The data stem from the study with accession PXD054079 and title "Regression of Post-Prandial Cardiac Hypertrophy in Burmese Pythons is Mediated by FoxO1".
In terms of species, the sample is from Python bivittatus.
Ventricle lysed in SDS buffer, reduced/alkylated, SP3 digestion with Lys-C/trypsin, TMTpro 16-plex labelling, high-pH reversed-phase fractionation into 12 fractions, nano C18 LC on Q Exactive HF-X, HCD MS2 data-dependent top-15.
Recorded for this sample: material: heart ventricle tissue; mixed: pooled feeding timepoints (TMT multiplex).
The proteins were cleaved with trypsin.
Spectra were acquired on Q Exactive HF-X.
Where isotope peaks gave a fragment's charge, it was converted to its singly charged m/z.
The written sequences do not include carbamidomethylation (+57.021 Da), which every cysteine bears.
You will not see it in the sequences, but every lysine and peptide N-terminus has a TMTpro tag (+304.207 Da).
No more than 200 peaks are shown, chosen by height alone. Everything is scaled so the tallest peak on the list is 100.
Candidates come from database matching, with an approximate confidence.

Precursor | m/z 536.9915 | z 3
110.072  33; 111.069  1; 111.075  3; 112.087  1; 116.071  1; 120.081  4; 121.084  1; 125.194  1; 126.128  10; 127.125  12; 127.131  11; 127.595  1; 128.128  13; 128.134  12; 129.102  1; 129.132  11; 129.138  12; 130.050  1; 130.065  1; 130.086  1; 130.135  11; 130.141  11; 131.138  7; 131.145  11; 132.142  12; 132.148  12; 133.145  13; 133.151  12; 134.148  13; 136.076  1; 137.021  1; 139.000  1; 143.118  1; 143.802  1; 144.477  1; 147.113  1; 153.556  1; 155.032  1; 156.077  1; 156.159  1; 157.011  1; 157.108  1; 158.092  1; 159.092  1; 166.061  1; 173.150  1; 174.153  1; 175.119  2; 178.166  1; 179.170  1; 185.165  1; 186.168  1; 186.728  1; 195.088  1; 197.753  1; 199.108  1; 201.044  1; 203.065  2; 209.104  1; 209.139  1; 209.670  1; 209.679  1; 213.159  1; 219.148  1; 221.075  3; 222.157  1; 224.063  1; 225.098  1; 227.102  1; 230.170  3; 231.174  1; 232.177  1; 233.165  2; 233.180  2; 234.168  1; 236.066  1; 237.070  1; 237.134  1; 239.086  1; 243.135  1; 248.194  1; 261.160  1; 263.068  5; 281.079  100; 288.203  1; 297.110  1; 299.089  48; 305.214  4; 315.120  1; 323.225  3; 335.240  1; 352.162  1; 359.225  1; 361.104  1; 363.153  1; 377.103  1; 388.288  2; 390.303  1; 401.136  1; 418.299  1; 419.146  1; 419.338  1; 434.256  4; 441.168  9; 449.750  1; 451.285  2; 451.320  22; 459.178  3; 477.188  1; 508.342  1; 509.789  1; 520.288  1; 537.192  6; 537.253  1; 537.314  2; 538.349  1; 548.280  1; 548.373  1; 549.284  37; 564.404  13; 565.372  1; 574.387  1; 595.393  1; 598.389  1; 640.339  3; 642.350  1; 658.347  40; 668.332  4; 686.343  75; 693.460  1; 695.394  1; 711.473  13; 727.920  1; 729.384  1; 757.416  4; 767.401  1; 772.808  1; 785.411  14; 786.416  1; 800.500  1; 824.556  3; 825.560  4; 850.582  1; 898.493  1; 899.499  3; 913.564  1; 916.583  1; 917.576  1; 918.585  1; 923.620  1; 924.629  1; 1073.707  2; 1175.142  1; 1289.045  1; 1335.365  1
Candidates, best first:
- EDHVLFIK, confident
Chemical formula: C63[13C]14H123N13[15N]4O19; Theoretical neutral mass: 1607.9532 Da; Precursor mass error: -0.3 ppm; Explained intensity: 66%; Protein match: Proteasome activator complex subunit 4 (PSME4, A0A9F5IPF2); Position in protein: 248-255; Neutral mass: 1607.953 Da
Fragment assignments: 686.343 b3 | 658.347 a3 | 549.284 b2 | 110.072 imm H | 451.320 y1 | 785.411 b4 | 134.148 reporter | 133.145 reporter | 711.473 y3 | 564.404 y2 | 128.128 reporter | 132.148 reporter | 128.134 reporter | 133.151 reporter | 129.138 reporter | 132.142 reporter | 127.125 reporter | 130.141 reporter | 127.131 reporter | 131.145 reporter | 129.132 reporter | 130.135 reporter | 126.128 reporter | 131.138 reporter | 757.416 a4 | 120.081 imm F | 434.256 b1 | 305.214 tag ion | 668.332 b3-H2O | 824.556 y4 | 111.075 imm H M+1 | 233.165 internal LF-CO | 261.160 internal LF | 185.165 internal VL-CO | 786.416 b4 M+1 | 449.750 b5++ | 213.159 internal VL | 121.084 imm F M+1 | 898.493 b5 | 234.168 internal LF-CO M+1 | 352.162 internal DHV | 767.401 b4-H2O | 237.134 internal HV | 209.139 internal HV-CO | 924.629 y5 M+1 | 923.620 y5 | 693.460 y3-H2O | 186.168 internal VL-CO M+1